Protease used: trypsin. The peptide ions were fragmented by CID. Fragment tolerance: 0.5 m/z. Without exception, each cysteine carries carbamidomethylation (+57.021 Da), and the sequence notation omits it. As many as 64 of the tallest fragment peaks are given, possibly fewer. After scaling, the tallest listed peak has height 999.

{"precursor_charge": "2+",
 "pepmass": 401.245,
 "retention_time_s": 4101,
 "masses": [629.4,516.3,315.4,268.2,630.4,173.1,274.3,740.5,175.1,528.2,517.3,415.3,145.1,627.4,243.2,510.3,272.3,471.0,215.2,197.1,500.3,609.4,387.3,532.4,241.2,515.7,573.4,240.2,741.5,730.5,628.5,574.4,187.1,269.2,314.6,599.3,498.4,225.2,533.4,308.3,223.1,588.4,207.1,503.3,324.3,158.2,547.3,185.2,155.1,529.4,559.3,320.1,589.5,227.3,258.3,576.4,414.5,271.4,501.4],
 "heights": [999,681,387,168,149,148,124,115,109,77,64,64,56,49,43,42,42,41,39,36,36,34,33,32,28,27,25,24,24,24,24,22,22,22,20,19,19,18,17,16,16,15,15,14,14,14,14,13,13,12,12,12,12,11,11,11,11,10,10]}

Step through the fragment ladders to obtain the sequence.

The precursor at m/z 401.245, charge 2+, has a neutral mass of 800.475 Da.

From a start of water plus a proton (19.018), the y ions read from the C-terminal end:
y1 175.1: +156.1 = R
y2 274.3: +99.2 = V
y3 387.3: +113.0 = L/I
y4 516.3: +129.0 = E
y5 629.4: +113.1 = L/I
y6 730.5: +101.1 = T
MH+ - last y ion: 71.0 = A

b ions: N-terminus first, starting mass one proton (1.007):
b2 173.1: +172.1 = perhaps A + T, or D + G (order unknown)
b4 415.3: +242.2 = perhaps E + L/I, or K/Q + N (order unknown)
b5 528.2: +112.9 = L/I
b6 627.4: +99.2 = V
Step from the final b ion to the whole peptide (MH+ - H2O): 156.1 = R

The peptide in the match is ATLELVR, at 800.476 Da by calculation. These steps cannot tell L from I.

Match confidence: very high, 99%
Identified fragments:
145.1: a2
173.1: b2
175.1: y1
268.2: b3-H2O
274.3: y2
315.4: y5^2
387.3: y3
415.3: b4
510.3: b5-H2O
516.3: y4
517.3: y4 iso1
528.2: b5
529.4: b5 iso1
609.4: b6-H2O
627.4: b6
628.5: b6 iso1
629.4: y5
630.4: y5 iso1
730.5: y6